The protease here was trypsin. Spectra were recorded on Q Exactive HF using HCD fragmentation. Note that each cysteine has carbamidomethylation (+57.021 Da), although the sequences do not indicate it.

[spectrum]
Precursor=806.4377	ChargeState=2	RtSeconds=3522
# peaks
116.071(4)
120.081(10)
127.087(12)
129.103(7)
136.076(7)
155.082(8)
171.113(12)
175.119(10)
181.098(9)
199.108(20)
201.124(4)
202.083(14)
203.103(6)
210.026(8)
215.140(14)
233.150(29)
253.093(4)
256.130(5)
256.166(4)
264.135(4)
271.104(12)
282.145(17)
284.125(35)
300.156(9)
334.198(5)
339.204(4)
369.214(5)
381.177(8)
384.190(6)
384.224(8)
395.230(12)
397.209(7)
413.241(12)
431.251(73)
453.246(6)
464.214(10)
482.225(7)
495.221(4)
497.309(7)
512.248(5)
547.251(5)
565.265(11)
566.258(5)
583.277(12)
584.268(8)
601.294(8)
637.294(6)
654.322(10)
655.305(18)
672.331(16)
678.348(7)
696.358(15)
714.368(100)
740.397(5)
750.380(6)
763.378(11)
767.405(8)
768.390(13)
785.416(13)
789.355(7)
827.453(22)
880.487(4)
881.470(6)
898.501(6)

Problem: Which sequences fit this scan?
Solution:
#1 NSSLGAAALLPGEPTTL - almost certain

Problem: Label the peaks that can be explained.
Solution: y2 at 233.150; y3 at 334.198; y4 at 431.251; y7 at 714.368; y8 at 827.453; b2 at 202.083; b7 at 601.294; b8 at 672.331; b9 at 785.416; b10 at 898.501; y2-H2O at 215.140; y4-H2O at 413.241; y7-H2O at 696.358; b3-H2O at 271.104; b4-H2O at 384.190; b6-H2O at 512.248; b7-NH3 at 584.268; b8-H2O at 654.322; b8-NH3 at 655.305; b9-H2O at 767.405; b9-NH3 at 768.390; b10-H2O at 880.487; b10-NH3 at 881.470; PG-CO internal at 127.087; PG internal at 155.082; LG internal at 171.113; PT-H2O internal at 181.098; PT internal at 199.108; SL internal at 201.124; TT internal at 203.103; AAL internal at 256.166; PTT-H2O internal at 282.145; PGE internal at 284.125; PTT internal at 300.156; PGEP internal at 381.177; LPGE internal at 397.209; PGEPT internal at 482.225; PGEPTT internal at 583.277

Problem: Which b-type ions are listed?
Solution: b2, b7, b8, b9 and b10.

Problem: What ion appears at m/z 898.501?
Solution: At m/z 898.501: b10, corresponding to the first 10 residues (NSSLGAAALL), charge 1+.

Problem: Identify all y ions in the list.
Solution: y2, y3, y4, y7 and y8.

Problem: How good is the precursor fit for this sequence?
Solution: The theoretical value, m/z 806.4331, yields a relative error of +5.8 ppm.